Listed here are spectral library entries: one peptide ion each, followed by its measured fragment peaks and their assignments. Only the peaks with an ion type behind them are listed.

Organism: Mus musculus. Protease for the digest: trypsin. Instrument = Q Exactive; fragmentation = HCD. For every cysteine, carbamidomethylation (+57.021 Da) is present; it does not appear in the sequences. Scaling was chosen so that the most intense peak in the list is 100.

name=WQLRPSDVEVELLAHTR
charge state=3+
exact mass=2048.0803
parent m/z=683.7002
Mass | Rel. Int. | Ion
159.092 | 36 | imm. W
175.119 | 27 | y(1)
413.226 | 53 | y(3)
484.264 | 100 | y(4)
556.281 | 61 | b(9)++
597.347 | 75 | y(5)
605.817 | 45 | b(10)++
670.340 | 52 | b(11)++
710.431 | 69 | y(6)
839.474 | 80 | y(7)
883.442 | 31 | b(7)
938.546 | 46 | y(8)
982.511 | 30 | b(8)
1111.557 | 74 | b(9)
1339.674 | 41 | b(11)
Certainty: 0.99

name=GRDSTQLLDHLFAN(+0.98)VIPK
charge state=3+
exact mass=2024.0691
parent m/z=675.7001
Mass | Rel. Int. | Ion
147.114 | 21 | y(1)
226.155 | 19 | y(2)-H2O
244.166 | 100 | y(2)
562.279 | 30 | b(10)++
618.823 | 22 | b(11)++
669.690 | 7 | parent-H2O+++
692.354 | 18 | b(12)++
727.875 | 13 | b(13)++
758.379 | 9 | b(7)
776.379 | 5 | b(14)-H2O++
785.388 | 98 | b(14)++
789.458 | 16 | y(7)
834.923 | 34 | b(15)++
835.422 | 42 | b(15)++ 13C
871.463 | 8 | b(8)
891.469 | 16 | b(16)++
986.500 | 23 | b(9)
Certainty: 0.99